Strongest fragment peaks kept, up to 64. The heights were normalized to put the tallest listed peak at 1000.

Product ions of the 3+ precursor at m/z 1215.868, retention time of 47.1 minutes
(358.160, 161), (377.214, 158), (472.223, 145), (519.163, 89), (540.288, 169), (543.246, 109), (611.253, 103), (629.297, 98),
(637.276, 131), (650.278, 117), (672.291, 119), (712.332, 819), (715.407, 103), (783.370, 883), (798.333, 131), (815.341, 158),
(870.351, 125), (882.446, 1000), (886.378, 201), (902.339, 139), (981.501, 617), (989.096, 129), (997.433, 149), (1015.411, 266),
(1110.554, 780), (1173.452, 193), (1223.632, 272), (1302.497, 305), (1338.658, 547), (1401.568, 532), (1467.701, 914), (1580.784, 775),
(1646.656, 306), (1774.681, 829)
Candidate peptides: {"EVDPSTGEAEDDGVEDEYQLEDLEVVAGDYMVK": "99%"}
Modifications: none
Bonds covered: 16 of 32
From protein: Coatomer subunit gamma (At4g34450, Q0WW26)
Location: 742-774
Taxon: Arabidopsis thaliana
Observed mass: 3644.582 Da
Order not shown by the fragments: E1-E8, D11-G13, E15-E17, Y18-Q19, G28-D29, Y30-K33
Interpreted peaks:
- y4, 540.29
- y6, 712.33
- y7, 783.37
- y8, 882.45
- y9, 981.50
- y10, 1110.55
- y11, 1223.63
- y12, 1338.66
- y13, 1467.70
- y14, 1580.78
- b8, 815.34
- b9, 886.38
- b10, 1015.41
- b13, 1302.50
- b14, 1401.57
- b17, 1774.68
- LED internal, 358.16

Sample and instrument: In terms of species, the sample is from Arabidopsis thaliana. Sample details: material: rosette leaf, StrepTactin affinity eluate. Digestion protease: trypsin. MS used: Q Exactive.